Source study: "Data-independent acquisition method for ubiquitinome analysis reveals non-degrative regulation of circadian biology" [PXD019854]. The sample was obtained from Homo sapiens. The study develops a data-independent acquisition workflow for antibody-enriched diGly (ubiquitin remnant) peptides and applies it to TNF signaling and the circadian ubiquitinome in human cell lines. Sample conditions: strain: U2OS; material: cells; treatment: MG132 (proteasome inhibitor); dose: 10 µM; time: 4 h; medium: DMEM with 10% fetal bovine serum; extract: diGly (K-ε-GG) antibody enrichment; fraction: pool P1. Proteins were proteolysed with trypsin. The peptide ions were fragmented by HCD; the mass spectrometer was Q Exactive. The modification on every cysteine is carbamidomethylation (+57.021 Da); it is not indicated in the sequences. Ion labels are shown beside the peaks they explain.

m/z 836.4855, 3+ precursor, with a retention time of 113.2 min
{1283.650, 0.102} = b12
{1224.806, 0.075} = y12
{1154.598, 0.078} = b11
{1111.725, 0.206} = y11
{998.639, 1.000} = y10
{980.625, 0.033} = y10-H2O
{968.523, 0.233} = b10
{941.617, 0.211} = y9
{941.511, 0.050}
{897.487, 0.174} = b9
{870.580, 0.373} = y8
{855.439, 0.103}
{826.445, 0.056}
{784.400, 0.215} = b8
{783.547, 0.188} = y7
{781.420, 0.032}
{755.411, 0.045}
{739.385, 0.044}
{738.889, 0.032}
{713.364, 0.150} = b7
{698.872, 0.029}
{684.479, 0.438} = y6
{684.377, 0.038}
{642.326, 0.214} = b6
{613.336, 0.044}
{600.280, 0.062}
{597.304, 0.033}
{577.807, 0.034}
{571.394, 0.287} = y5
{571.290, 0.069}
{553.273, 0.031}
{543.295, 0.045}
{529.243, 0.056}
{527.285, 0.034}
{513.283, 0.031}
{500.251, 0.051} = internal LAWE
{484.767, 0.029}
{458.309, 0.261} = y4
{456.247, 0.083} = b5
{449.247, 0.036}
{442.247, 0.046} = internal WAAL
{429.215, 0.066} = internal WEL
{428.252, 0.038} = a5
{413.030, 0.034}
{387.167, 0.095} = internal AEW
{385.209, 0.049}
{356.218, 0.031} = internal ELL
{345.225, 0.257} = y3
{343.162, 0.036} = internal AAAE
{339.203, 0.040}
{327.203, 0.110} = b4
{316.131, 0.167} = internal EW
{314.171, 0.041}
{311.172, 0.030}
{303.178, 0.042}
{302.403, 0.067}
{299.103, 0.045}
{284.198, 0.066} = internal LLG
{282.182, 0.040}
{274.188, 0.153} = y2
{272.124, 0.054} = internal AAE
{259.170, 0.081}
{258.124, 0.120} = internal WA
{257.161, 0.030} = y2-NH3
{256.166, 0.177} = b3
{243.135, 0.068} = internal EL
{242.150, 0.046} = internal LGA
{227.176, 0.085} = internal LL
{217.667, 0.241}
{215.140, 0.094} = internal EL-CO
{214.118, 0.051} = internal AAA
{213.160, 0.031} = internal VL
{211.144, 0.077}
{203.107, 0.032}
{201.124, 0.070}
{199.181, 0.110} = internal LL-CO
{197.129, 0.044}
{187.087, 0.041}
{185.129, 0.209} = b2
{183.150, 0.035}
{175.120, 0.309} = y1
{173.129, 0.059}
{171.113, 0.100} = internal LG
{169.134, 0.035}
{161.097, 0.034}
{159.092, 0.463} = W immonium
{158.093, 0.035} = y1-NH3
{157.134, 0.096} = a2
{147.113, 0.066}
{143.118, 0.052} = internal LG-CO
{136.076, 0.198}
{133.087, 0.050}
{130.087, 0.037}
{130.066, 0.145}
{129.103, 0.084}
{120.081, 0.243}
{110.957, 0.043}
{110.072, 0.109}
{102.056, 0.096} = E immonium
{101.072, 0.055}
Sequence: LAAAEWAALAWELLGASVLLIAVR, probability 0.99
Theoretical neutral mass: 2506.4312 Da
Mass error: +1.4 ppm
Backbone bonds with an ion: 22 of 23
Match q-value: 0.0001
Order not fixed by the main ion series: L1-A2